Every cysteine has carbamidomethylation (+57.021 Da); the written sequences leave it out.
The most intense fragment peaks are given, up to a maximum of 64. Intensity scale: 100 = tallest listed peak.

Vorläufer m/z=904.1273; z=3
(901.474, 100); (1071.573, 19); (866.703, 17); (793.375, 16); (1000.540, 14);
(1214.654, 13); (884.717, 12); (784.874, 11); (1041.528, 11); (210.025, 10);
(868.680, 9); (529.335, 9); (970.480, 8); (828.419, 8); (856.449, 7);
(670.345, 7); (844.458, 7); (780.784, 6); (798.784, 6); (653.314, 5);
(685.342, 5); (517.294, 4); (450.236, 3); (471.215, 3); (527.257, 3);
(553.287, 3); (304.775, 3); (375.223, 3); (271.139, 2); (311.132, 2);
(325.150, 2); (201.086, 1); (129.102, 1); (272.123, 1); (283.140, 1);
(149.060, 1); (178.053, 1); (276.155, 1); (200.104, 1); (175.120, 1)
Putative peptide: AAEAQKAASAAAEQAQAAAVGAQQAAVEK
How sure: 0.99
Mods: none
Monoisotopic mass: 2709.3682 Da
Explained intensity: 65%
Protein match: ADP-ribosylglycohydrolase (CHLRE_11g477950v5, A0A2K3D8I0)
Position in protein: 569-597
Residues whose order the peaks leave open: A1-E3, A4-Q5, K6-A7, A8-S9, E13-A15, Q16-A17, A22-Q24, E28-K29
Peak identities:
| m/z | ion |
|---|---|
| 129.102 | y(1)-H2O |
| 200.104 | int AQ |
| 201.086 | int AE |
| 271.139 | int AQA |
| 272.123 | b(3) |
| 276.155 | y(2) |
| 325.150 | b(4)-H2O |
| 375.223 | y(3) |
| 450.236 | b(10)^2 |
| 471.215 | b(5) |
| 517.294 | y(5) |
| 653.314 | b(7)-NH3 |
| 670.345 | b(7) |
| 685.342 | b(15)^2 |
| 784.874 | b(17)^2 |
| 828.419 | b(9) |
| 844.458 | y(8) |
| 901.474 | y(9) |
| 970.480 | b(11) |
| 1000.540 | y(10) |
| 1041.528 | b(12) |
| 1071.573 | y(11) |

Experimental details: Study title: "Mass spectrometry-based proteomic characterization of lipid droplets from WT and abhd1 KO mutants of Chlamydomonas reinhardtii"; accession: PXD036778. The analysed material came from Chlamydomonas reinhardtii. The digest was prepared with trypsin. Spectra were acquired on Q Exactive HF.